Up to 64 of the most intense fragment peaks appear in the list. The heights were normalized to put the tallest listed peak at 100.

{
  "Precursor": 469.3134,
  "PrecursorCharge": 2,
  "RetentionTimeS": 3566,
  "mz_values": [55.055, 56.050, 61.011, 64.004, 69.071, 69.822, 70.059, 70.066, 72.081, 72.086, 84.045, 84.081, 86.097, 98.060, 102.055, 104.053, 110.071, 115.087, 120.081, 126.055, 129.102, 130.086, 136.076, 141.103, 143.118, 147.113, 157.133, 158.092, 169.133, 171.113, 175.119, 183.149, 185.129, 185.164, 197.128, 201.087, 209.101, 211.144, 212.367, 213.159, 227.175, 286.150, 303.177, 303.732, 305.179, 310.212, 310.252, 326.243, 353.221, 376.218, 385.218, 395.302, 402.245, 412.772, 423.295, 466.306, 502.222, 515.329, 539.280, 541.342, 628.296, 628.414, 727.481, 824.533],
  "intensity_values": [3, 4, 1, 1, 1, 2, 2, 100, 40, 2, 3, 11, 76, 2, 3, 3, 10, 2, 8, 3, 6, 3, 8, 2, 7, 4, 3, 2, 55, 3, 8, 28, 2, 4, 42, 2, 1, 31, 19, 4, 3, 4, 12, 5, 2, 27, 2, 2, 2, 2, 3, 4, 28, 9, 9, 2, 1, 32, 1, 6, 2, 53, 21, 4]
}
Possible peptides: {"LPVLLVGAR": 0.99}
Modifications: none; Theoretical neutral mass: 936.6120 Da; Error: +0.2 ppm; Matched intensity: 80%; Bonds covered: 7 of 8; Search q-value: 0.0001
Fragment matches: 70.066 imm. P, 86.097 imm. L/I, 169.133 internal PV-CO, 628.414 y6, 197.128 internal PV, 72.081 imm. V, 515.329 y5, 211.144 b2, 183.149 a2, 402.245 y4, 310.212 b3, 727.481 y7, 303.177 y3, 423.295 b4, 412.772 y8++, 175.119 y1, 185.164 internal VL-CO, 213.159 internal VL, 395.302 a4, 286.150 y3-NH3, 824.533 y8, 385.218 y4-NH3, 227.175 internal LL, 158.092 y1-NH3, 326.243 internal VLL

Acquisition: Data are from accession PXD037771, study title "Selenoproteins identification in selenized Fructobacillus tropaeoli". Sampled organism(s): Fructobacillus tropaeoli. Experimental condition: strain: CRL 2034; material: cell-free extract; medium: MRSf; time: 24 h growth; extract: size-exclusion chromatography selenium peak fraction, trypsin digest. Proteins were proteolysed with trypsin. Instrument: Q Exactive HF, HCD.